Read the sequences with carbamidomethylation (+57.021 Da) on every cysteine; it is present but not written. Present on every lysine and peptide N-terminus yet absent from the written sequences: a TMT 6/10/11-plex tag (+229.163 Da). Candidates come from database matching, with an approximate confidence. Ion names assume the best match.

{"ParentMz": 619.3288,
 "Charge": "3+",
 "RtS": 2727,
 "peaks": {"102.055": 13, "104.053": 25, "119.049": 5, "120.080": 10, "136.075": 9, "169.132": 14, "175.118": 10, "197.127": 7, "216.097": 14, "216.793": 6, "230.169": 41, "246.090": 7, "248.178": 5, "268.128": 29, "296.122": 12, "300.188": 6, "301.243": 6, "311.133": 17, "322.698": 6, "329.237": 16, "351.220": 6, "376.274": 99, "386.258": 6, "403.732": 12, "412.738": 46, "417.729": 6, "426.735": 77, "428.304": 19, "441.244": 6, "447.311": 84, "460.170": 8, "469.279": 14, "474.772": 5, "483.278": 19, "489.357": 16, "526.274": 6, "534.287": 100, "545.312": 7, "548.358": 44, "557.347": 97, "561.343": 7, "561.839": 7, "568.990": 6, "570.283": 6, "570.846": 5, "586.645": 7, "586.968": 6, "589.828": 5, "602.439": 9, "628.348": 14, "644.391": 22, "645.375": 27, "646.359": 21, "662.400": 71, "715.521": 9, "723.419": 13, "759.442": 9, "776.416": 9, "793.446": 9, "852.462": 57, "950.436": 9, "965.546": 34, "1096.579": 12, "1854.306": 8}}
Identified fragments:
y1: 376.27
y2: 447.31
y3: 548.36
y4: 662.40
y5: 793.45
b1: 329.24
b2: 428.30
b3: 557.35
b6: 950.44
y4-H2O: 644.39
y4-NH3: 645.38
y4-H2O++: 322.70
y5-NH3: 776.42
b5-H3PO4: 723.42
b6-H3PO4: 852.46
b7-H3PO4: 965.55
b8-H3PO4: 1096.58
a1: 301.24
internal NT: 216.10
internal MN: 246.09
Imm-E: 102.06
Imm-M: 104.05
intact tag: 230.17
Top candidate: VVEPS(ph)ELMNTAK (almost certain, 99%)
Precursor mass error: +4.2 ppm; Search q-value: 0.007; Species: Clostridium acetobutylicum; Neutral mass: 1854.965 Da; Order taken from the database: P4-E6

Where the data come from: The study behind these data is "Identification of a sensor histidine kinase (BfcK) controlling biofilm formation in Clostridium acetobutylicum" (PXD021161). The sample comes from Clostridium acetobutylicum. The sample: medium: P2 fermentation medium. Digest: trypsin. Acquisition details: instrument Q Exactive, fragmentation HCD.